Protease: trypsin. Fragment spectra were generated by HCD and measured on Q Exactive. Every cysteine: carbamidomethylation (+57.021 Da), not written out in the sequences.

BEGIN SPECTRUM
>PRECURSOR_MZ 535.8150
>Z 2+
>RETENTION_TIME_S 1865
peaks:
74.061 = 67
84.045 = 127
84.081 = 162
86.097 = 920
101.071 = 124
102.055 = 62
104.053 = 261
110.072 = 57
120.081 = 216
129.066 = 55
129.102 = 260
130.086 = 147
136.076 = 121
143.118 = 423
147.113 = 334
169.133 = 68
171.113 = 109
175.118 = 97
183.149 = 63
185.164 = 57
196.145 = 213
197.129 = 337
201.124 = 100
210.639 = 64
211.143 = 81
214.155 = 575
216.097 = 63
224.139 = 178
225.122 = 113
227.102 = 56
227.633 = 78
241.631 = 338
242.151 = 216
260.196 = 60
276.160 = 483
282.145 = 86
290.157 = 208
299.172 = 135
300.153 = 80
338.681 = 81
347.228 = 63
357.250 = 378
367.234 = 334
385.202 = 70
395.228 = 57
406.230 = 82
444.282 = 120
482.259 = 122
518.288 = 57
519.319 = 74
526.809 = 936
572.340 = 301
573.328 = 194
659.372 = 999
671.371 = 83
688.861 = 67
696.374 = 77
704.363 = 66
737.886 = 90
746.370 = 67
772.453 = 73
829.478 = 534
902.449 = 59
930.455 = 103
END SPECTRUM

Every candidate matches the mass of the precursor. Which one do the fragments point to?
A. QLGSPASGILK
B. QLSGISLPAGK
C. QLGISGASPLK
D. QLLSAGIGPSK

Option C: QLGISGASPLK. Counting the matched b and y ions gives 6 for A, 4 for B, 10 for C and 3 for D.

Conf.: 0.99
Peak annotations: 84.045 [imm Q-NH3]; 84.081 [imm K-NH3]; 86.097 [imm L/I]; 101.071 [a1]; 129.066 [internal GA]; 129.102 [y1-H2O]; 130.086 [y1-NH3]; 143.118 [internal LG-CO]; 147.113 [y1]; 171.113 [internal LG]; 183.149 [internal PL-CO]; 201.124 [internal IS]; 211.143 [internal PL]; 214.155 [a2]; 216.097 [internal SGA]; 224.139 [b2-H2O]; 225.122 [b2-NH3]; 242.151 [b2]; 260.196 [y2]; 282.145 [b3-NH3]; 299.172 [b3]; 357.250 [y3]; 395.228 [b4-NH3]; 444.282 [y4]; 482.259 [b5-NH3]; 526.809 [prec-H2O++]; 572.340 [y6]; 659.372 [y7]; 696.374 [b8-H2O]; 772.453 [y8]; 829.478 [y9]
Probably mixed in: MPRPPPPEMPESLK (3+, m/z 535.94): 347.228 [y3]; 385.202 [b3]; 573.328 [y5]; 704.363 [y6]; 902.449 [b8]; 930.455 [y8]